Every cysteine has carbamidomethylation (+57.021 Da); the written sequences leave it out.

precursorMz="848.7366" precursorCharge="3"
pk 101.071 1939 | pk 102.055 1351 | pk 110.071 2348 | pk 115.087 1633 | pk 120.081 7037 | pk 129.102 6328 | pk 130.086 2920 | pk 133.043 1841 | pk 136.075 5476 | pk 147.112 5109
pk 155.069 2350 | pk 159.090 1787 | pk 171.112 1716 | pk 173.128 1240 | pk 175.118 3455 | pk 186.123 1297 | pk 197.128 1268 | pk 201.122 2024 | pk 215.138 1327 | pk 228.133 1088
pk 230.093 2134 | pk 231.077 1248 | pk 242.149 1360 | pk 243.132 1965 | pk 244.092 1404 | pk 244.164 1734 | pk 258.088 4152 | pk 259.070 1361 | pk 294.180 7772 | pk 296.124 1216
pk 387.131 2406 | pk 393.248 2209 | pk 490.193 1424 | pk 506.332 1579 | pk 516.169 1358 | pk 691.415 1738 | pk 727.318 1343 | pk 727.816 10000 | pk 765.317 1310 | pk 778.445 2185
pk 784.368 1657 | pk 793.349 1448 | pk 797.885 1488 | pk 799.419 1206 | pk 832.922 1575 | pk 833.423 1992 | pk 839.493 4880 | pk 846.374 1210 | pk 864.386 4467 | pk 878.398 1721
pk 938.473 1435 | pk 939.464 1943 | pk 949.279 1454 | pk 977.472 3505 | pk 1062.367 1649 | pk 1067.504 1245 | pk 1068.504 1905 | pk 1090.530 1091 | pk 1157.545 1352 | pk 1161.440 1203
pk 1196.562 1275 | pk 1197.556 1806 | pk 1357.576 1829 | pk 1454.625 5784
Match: unidentified

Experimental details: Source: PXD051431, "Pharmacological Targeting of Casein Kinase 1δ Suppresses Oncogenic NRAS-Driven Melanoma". The biological material was derived from Homo sapiens. Experimental condition: material: cells; treatment: bait: FLAG-S-USP46; extract: tandem affinity purification (anti-FLAG then S-protein). Peptides were generated by digestion with trypsin. Spectra were acquired by HCD fragmentation; the instrument was Q Exactive.